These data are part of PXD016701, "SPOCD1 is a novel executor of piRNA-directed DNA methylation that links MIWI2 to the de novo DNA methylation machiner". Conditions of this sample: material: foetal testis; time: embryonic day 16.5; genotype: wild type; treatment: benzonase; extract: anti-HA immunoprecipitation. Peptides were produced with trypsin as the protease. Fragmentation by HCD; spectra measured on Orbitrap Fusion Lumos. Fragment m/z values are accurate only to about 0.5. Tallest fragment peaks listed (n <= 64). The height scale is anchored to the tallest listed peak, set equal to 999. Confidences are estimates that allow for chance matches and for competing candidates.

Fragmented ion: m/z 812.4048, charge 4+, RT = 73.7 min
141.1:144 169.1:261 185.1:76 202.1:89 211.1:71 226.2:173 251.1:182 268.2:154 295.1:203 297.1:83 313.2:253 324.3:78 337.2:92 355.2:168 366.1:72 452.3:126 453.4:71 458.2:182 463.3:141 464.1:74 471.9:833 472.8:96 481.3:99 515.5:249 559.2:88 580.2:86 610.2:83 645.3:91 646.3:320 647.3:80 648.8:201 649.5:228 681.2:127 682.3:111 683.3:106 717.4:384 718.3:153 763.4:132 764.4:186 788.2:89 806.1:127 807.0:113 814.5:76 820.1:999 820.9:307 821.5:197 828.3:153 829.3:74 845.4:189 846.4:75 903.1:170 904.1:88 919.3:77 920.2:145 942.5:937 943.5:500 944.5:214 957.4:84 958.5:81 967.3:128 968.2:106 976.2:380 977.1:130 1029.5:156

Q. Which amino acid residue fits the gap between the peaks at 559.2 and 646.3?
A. Taking the difference yields 87.1, in agreement with serine (S), residue mass 87.0.

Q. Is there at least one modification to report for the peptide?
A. Yes. What should be reported: oxidation on M7.

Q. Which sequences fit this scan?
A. LHDDEAM(ox)ETEKPLLPSQPAVSPQASTPVSR (confident, 99%)

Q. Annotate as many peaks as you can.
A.
  251.1 b2
  366.1 b3
  458.2 y4
  471.9 y9^2
  481.3 b4
  515.5 y10^2
  559.2 y5
  610.2 b5
  646.3 y6
  647.3 y6+i
  648.8 y13^2
  681.2 b6
  717.4 y7
  718.3 y7+i
  763.4 b13^2
  764.4 y22^3
  820.1 b14^2
  828.3 b7 or y8-NH3
  845.4 y8
  846.4 y8+i
  903.1 b16-H2O^2
  942.5 y9
  943.5 y9+i
  957.4 b8
  976.2 b17^2
  1029.5 y10

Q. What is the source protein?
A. TP53-binding protein 1 (Tp53bp1, P70399), residues 409 to 438; number of other genes with the same peptide: 1.

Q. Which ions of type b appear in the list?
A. b2, b3, b4, b5, b6, b8, b13, b14 and b17.

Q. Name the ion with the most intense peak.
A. At m/z 820.1 the ion is b14^2, which denotes the first 14 residues (LHDDEAMETEKPLL), charge 2+.

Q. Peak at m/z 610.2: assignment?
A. Ion: b5. m/z: 610.2. Corresponds to the first 5 residues (LHDDE), charge 1+.